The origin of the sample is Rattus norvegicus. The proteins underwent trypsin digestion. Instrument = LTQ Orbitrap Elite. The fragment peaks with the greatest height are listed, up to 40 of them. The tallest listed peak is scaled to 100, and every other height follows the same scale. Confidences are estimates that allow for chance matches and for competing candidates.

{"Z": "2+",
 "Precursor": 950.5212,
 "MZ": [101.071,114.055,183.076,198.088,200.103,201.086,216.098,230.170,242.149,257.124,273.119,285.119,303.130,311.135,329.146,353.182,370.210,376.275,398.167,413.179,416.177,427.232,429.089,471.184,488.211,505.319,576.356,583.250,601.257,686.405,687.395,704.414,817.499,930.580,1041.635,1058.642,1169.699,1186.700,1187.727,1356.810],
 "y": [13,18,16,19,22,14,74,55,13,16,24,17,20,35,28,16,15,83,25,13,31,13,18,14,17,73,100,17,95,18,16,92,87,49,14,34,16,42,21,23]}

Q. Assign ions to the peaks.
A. [(576.356, "y3"), (601.257, "b6"), (704.414, "y4"), (817.499, "y5"), (376.275, "y1"), (216.098, "int. SQ"), (505.319, "y2"), (230.170, "intact tag"), (930.580, "y6"), (1186.700, "y8"), (311.135, "b3-H2O"), (1058.642, "y7"), (416.177, "b4"), (329.146, "b3"), (398.167, "b4-H2O"), (273.119, "int. SQG"), (1356.810, "y10"), (200.103, "int. QA"), (303.130, "int. SQS"), (198.088, "int. SQ-H2O"), (114.055, "b1"), (686.405, "y4-H2O"), (285.119, "int. SQS-H2O"), (583.250, "b6-H2O"), (257.124, "int. QQ"), (183.076, "b2-H2O"), (370.210, "int. IQQ"), (201.086, "b2"), (427.232, "int. QGIQ"), (242.149, "int. IQ"), (101.071, "immonium Q")]

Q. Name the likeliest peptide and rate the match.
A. (ac)-ASQSQGIQQLLQAEK(tmt), 99%

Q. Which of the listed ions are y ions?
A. y1, y2, y3, y4, y5, y6, y7, y8 and y10.

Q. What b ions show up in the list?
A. b1, b2, b3, b4 and b6.

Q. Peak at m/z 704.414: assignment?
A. m/z 704.414 is y4: the last 4 residues (QAEK), charge 1+.